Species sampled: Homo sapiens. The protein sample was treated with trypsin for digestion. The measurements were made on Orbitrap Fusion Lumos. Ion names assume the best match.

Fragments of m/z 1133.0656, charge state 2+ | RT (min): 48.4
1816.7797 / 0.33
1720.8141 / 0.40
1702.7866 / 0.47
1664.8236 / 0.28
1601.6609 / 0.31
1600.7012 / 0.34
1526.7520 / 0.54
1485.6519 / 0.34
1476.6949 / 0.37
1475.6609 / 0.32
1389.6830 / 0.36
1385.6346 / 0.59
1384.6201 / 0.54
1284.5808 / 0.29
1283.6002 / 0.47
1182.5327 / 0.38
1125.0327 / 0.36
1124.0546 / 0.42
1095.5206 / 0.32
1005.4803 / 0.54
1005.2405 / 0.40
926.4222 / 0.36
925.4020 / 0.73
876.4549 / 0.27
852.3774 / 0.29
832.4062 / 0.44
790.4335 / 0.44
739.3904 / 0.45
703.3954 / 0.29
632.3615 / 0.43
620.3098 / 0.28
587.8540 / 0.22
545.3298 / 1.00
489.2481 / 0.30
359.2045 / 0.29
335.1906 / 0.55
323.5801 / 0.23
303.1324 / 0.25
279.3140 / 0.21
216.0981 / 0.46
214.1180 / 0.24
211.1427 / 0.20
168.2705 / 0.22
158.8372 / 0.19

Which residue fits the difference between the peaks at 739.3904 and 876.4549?
For a gap of 137.0645, the match is histidine (H), with residue mass 137.0589.

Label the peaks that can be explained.
y3 at 335.1906; y5 at 545.3298; y6 at 632.3615; y7 at 703.3954; y8 at 790.4335; y14 at 1389.6830; y15 at 1526.7520; y16²⁺ at 832.4062; b2 at 214.1180; b4 at 489.2481; b6 at 739.3904; b7 at 876.4549; b8 at 1005.4803; b16 at 1720.8141; b16-H2O at 1702.7866; b16-NH3²⁺ at 852.3774; parent-H2O²⁺ at 1124.0546; int PL at 211.1427

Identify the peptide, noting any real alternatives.
1. VNFQIHHEGGENISASPLTSK (prob. 0.99)

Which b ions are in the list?
b2, b4, b6, b7, b8 and b16.

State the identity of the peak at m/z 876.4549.
mz=876.4549; ion=b7; description=the first 7 residues (VNFQIHH), charge 1+

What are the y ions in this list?
y3, y5, y6, y7, y8, y14, y15 and y16.